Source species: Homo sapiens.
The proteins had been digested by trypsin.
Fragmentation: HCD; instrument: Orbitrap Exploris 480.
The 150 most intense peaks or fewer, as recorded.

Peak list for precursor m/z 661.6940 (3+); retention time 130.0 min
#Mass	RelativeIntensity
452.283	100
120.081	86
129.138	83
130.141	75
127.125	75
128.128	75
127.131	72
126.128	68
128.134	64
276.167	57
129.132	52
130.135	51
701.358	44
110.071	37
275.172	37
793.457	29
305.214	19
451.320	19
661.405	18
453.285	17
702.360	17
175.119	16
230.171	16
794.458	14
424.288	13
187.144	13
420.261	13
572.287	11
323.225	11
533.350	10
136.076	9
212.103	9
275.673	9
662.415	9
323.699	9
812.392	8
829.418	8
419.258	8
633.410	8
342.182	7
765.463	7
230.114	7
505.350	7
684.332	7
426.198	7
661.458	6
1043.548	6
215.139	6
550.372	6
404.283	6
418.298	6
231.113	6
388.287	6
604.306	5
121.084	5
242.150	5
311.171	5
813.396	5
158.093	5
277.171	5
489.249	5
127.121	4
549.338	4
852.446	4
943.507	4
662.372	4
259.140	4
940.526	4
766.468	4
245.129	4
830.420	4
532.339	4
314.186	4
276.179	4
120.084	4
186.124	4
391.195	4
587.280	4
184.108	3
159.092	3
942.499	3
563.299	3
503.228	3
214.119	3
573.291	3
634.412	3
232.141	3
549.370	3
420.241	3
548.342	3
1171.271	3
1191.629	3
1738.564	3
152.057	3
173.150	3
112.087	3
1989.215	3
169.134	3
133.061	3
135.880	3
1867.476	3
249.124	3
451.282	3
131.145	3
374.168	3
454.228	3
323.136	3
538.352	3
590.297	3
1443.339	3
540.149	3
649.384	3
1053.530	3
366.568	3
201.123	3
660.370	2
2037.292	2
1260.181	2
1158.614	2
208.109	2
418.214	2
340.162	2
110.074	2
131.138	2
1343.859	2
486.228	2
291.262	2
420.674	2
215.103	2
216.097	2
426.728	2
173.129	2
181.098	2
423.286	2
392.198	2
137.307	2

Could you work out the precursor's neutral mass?
Taking the proton mass 1.00728 off the m/z and then multiplying by 3 gives 1982.060 Da.

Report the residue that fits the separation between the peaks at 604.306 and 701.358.
Here the gap is 97.052, a match for proline (P) with its residue mass of 97.053.

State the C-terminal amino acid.
R (arginine).

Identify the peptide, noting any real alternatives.
[TMTpro]-FPPFFTLQPNVDTR [99%]

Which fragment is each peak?
y1: 175.119
y2: 276.167
y3: 391.195
y5: 604.306
y6: 701.358
y7: 829.418
y8: 942.499
y9: 1043.548
b1: 452.283
b2: 549.338
b4: 793.457
b5: 940.526
y1-NH3: 158.093
y2-NH3: 259.140
y3-NH3: 374.168
y5-NH3: 587.280
y6-NH3: 684.332
y7-NH3: 812.392
a1: 424.288
a4: 765.463
int. PN-CO: 184.108
int. NV-CO: 186.124
int. TL-CO: 187.144
int. PN: 212.103
int. NV: 214.119
int. VD: 215.103
int. TL: 215.139
int. FT-H2O: 231.113
int. LQ: 242.150
int. PF: 245.129
int. FT: 249.124
int. PNV: 311.171
int. QPN: 340.162
int. PPF: 342.182
int. PFF: 392.198
int. PNVD: 426.198
int. PPFF: 489.249
int. PPFFT: 590.297
Imm-R-NH3: 112.087
Imm-F: 120.081
cleaved tag: 305.214
tag reporter: 126.128
tag reporter: 127.121
tag reporter: 127.125
tag reporter: 127.131
tag reporter: 128.128
tag reporter: 128.134
tag reporter: 129.132
tag reporter: 129.138
tag reporter: 130.135
tag reporter: 130.141
tag reporter: 131.138
tag reporter: 131.145
Imm-F 13C: 121.084
y2 13C: 277.171
b1 13C: 453.285
y6 13C: 702.360
a4 13C: 766.468
b4 13C: 794.458
y7-NH3 13C: 813.396
y7 13C: 830.420

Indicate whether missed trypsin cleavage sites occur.
No site was missed.